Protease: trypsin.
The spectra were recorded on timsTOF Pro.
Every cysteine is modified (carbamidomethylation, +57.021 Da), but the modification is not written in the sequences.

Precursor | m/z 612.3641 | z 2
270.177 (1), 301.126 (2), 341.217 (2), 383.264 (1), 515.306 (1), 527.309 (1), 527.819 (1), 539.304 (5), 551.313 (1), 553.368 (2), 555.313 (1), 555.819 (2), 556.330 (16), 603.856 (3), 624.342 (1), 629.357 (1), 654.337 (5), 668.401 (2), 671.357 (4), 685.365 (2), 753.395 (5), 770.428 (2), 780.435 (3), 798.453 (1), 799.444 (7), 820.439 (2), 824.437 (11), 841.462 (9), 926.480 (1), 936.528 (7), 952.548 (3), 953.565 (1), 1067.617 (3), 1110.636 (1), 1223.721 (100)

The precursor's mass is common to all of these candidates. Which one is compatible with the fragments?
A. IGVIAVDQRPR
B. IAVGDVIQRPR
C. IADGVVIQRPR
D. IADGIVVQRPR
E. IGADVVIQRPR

Result: A, IGVIAVDQRPR.

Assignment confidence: confident
Fragment annotation:
ion	m/z
b3	270.177
internal GVIA	341.217
b4	383.264
y9²⁺	527.309
y4-NH3	539.304
b6	553.368
y10²⁺	555.819
y4	556.330
prec-NH3²⁺	603.856
y5-NH3	654.337
b7	668.401
y5	671.357
y6-NH3	753.395
y6	770.428
y7-NH3	824.437
y7	841.462
y8-H2O	936.528
b9	952.548
y10	1110.636
prec	1223.721